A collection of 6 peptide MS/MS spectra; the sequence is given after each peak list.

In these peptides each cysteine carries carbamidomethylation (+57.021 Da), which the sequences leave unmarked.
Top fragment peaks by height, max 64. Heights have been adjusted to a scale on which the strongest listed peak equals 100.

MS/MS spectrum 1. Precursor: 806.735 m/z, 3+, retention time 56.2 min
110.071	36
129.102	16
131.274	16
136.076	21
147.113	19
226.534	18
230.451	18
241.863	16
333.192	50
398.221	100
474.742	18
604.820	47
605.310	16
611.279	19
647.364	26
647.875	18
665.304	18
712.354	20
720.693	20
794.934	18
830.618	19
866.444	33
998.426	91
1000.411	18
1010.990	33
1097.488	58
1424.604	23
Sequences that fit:
1. LFHPEELKDVIVGNTDYDWK [0.90]
Modifications: none
Calculated monoisotopic mass: 2417.1903 Da
Bond coverage: 8 of 19
Protein's organism: Homo sapiens
Matched peaks: immonium H (110.071); y1-H2O+ (129.102); immonium Y (136.076); y1+ (147.113); y2+ (333.192); b3+ (398.221); b10++ (604.820); y4+ (611.279); PEELKD internal (712.354); b7+ (866.444); y8+ (998.426); y17++ (1010.990); y9+ (1097.488)

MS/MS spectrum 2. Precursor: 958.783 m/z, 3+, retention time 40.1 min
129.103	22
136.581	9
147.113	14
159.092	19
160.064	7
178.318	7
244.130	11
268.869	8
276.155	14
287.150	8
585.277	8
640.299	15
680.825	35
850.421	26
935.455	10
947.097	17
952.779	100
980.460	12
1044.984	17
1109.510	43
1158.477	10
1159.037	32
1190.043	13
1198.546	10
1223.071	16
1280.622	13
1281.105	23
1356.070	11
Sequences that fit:
1. QWDKVEEMEPLEPGRDEAATTWEK [0.90]
Modifications: none
Calculated monoisotopic mass: 2873.3178 Da
Bond coverage: 11 of 23
Protein's organism: Homo sapiens
Matched peaks: y1-H2O+ (129.103); y1+ (147.113); immonium W (159.092); DK internal (244.130); y2+ (276.155); a2+ (287.150); b5-NH3+ (640.299); y12++ (680.825); y15++ (850.421); y8+ (935.455); p-H2O+++ (952.779); y17++ (980.460); y18++ (1044.984); y19++ (1109.510); b9-NH3+ (1158.477); y20++ (1159.037); b21-NH3++ (1198.546); y21++ (1223.071); y22++ (1280.622)

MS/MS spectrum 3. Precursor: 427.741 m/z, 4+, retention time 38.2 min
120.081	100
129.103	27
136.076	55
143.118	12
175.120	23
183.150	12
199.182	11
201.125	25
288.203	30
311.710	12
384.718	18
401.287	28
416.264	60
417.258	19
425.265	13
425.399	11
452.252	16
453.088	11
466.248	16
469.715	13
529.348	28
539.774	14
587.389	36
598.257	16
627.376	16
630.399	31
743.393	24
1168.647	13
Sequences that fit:
1. KKPLDGEYFTLQIR [0.99]
Modifications: none
Calculated monoisotopic mass: 1706.9356 Da
Bond coverage: 8 of 13
Protein's organism: Homo sapiens
Matched peaks: immonium F (120.081); b2++ (129.103); immonium Y (136.076); y1+ (175.120); y2+ (288.203); b7++ (384.718); y3+ (416.264); b8++ (466.248); y4+ (529.348); y5+ (630.399)

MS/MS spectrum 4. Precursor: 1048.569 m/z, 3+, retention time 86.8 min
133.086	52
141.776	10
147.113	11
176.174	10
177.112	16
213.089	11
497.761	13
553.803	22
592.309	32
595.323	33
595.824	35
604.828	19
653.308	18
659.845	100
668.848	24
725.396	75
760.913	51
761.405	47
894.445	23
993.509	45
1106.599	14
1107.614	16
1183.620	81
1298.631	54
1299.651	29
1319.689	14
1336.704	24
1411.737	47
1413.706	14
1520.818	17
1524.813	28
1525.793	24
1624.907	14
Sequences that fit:
1. (pyro)-QQHYLAGLVLTELAVILDPDAEGLFGLHK [0.90]
Modifications: cyclisation to pyroglutamate on the N-terminus
Calculated monoisotopic mass: 3142.6703 Da
Bond coverage: 12 of 28
Protein's organism: Homo sapiens
Matched peaks: y1+ (147.113); DP internal (213.089); b10++ (553.803); y11++ (592.309); b11-H2O++ (595.323); b11-NH3++ (595.824); b5+ (653.308); b12-H2O++ (659.845); b12++ (668.848); b13++ (725.396); b14++ (760.913); b8+ (894.445); b9+ (993.509); b10+ (1106.599); y11+ (1183.620); y12+ (1298.631); b12+ (1336.704); y13+ (1411.737); b14+ (1520.818); y14+ (1524.813)

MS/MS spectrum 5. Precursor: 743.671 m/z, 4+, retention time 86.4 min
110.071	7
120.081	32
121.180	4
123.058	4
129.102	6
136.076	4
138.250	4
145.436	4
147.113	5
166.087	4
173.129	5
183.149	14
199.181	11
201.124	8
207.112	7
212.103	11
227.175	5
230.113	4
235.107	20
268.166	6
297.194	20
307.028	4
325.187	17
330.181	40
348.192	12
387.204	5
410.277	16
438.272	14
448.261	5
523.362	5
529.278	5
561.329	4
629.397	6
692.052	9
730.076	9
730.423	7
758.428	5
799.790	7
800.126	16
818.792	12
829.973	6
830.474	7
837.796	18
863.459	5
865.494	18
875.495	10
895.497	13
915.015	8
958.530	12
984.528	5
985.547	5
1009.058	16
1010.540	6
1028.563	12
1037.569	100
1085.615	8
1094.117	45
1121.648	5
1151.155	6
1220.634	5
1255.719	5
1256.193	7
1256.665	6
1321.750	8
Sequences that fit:
1. FSILGGPILGTSVASHLAELLHEELVLR [0.99]
Modifications: none
Calculated monoisotopic mass: 2970.6542 Da
Bond coverage: 17 of 27
Protein's organism: Homo sapiens
Matched peaks: immonium H (110.071); immonium F (120.081); SI-CO internal (173.129); IL-CO internal (199.181); SI internal (201.124); a2+ (207.112); GGP internal (212.103); IL internal (227.175); b2+ (235.107); GPI internal (268.166); LGGP internal (325.187); b3-H2O+ (330.181); b3+ (348.192); y7++ (448.261); y9++ (561.329); y5+ (629.397); y19+++ (692.052); y6+ (758.428); y22+++ (799.790); y22+++ 13C (800.126); y23+++ (818.792); y14++ (829.973); y14++ 13C (830.474); y24+++ (837.796); y15++ (865.494); y25+++ (875.495); y7+ (895.497); y16++ (915.015); y17++ (958.530); y18++ (1009.058); y19-H2O++ (1028.563); y19++ (1037.569); y20-NH3++ (1085.615); y20++ (1094.117); y9+ (1121.648); y24++ (1256.193); y11+ (1321.750)

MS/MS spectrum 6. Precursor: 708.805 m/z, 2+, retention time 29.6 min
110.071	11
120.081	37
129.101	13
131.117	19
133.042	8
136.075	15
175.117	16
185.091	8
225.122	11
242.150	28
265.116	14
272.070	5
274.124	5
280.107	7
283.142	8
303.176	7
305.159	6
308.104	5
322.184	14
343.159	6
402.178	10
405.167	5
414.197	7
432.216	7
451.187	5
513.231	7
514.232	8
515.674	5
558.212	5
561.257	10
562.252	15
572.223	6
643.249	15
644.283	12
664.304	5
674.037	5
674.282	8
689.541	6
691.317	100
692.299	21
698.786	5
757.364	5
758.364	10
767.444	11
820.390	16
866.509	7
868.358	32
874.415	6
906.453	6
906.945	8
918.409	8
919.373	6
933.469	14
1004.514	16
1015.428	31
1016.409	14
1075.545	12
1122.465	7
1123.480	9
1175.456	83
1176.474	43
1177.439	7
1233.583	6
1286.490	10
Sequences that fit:
1. IQCFCFEEQR [0.99]
Modifications: only the fixed ones
Calculated monoisotopic mass: 1415.5962 Da
Bond coverage: 7 of 9
Protein's organism: Homo sapiens
Matched peaks: immonium F (120.081); immonium C(cam) (133.042); y1+ (175.117); b2-NH3+ (225.122); b2+ (242.150); y2+ (303.176); CF internal (308.104); b3+ (402.178); y3+ (432.216); y4+ (561.257); y9-H2O++ (643.249); y6+ (868.358); y7+ (1015.428); y8+ (1175.456); y9-NH3+ (1286.490)

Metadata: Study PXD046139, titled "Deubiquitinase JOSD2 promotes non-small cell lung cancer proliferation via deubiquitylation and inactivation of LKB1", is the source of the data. Sample from Homo sapiens. The study asks how the deubiquitinase JOSD2 promotes non-small cell lung cancer growth, and it identifies LKB1 as a substrate whose kinase activity JOSD2 suppresses. Conditions of this sample: material: cell lysate affinity pull-down. Protease used: trypsin. Fragmentation: HCD; instrument: Q Exactive Plus.